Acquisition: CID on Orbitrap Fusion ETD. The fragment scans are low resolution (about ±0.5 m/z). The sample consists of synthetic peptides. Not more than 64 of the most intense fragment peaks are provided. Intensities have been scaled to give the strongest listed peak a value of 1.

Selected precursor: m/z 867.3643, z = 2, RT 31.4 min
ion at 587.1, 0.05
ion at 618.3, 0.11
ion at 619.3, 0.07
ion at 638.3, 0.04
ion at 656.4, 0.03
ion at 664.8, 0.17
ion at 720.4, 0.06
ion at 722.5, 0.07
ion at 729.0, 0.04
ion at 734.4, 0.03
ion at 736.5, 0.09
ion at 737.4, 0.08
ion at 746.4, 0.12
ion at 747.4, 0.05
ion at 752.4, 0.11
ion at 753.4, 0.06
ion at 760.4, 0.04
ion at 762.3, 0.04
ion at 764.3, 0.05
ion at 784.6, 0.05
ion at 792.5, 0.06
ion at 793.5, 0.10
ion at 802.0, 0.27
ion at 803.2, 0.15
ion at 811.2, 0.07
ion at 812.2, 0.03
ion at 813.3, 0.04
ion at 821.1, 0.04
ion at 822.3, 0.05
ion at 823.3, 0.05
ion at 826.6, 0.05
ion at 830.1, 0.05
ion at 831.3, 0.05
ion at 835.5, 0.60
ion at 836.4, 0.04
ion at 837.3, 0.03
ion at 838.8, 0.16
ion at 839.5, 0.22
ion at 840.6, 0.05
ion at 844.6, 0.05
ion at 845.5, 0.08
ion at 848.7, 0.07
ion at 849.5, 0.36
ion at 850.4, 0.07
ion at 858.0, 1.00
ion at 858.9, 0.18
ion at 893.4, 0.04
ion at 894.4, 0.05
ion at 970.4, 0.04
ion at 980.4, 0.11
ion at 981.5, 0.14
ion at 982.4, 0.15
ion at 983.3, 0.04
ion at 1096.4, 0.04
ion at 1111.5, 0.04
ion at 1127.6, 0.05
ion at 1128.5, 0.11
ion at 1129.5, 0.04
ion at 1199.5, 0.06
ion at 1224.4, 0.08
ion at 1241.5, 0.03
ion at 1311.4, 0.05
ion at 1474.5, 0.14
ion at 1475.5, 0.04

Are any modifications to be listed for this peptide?
Yes, carbamidomethylation on C1 and carbamidomethylation on C4.

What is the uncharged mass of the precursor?
The neutral mass is 1732.714 Da, from (m/z − 1.00728) × 2.

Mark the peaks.
638.3 y5; 752.4 y6 +N; 970.4 y8 +AF; 764.3 b6; 835.5 b7 +A; 982.4 b8 +F; 1096.4 b9 +N; 1224.4 b10 +Q; 1311.4 b11 +S; 1474.5 b12 +Y; 802.0 b13++ +Q; 734.4 y6-H2O; 618.3 b5-H2O; 746.4 b6-H2O; 858.0 p-H2O++; 753.4 y6 isotope; 836.4 b7 isotope; 983.3 b8 isotope; 1475.5 b12 isotope

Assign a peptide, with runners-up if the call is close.
C(+57.02)EEC(+57.02)GKAFNQSYQL (99%)

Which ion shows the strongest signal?
The signal at m/z 858.0 corresponds to p-H2O++, namely the whole peptide after loss of water.

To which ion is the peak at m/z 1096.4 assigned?
You are looking at b9 at m/z 1096.4, which corresponds to the first 9 residues (CEECGKAFN), charge 1+.